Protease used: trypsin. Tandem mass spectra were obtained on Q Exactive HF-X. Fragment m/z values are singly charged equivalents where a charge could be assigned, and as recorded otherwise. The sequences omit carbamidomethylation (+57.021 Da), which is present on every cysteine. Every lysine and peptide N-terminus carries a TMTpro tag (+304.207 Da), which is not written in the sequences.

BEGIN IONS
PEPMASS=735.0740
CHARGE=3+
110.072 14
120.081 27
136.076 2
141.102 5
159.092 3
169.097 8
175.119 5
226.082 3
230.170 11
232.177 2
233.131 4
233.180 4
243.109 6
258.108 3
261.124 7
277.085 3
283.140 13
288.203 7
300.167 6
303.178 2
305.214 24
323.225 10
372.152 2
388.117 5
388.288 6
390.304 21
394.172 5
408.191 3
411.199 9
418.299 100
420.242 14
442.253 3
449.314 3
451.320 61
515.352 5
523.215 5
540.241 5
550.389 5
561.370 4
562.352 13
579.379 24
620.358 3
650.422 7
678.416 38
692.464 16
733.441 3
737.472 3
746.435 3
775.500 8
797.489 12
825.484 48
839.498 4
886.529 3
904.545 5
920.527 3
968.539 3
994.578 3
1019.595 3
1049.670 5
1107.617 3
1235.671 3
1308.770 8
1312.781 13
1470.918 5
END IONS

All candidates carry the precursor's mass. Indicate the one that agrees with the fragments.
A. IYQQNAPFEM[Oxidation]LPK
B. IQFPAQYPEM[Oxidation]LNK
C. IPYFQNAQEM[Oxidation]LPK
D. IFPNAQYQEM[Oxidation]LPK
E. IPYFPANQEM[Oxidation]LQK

IPYFPANQEM[Oxidation]LQK, labeled E. Count of matched b and y ions: 2 for A, 3 for B, 5 for C, 2 for D and 11 for E.

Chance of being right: 99%
Explained peaks: immonium F at 120.081, immonium Y at 136.076, internal-PA-CO at 141.102, internal-PA at 169.097, internal-NQ at 243.109, internal-QE at 258.108, internal-PY at 261.124, internal-EM[Oxidation] at 277.085, internal-PAN at 283.140, tag ion at 305.214, internal-NQE at 372.152, a1 at 390.304, internal-PYF at 408.191, internal-PANQ at 411.199, b1 at 418.299, y1 at 451.320, b2 at 515.352, internal-PANQE at 540.241, y2-H2O at 561.370, y2-NH3 at 562.352, y2 at 579.379, a3 at 650.422, b3 at 678.416, y3 at 692.464, y4-CH4SO at 775.500, a4 at 797.489, b4 at 825.484, y4 at 839.498, y5-CH4SO at 904.545, y5 at 968.539, b7 at 1107.617, b8 at 1235.671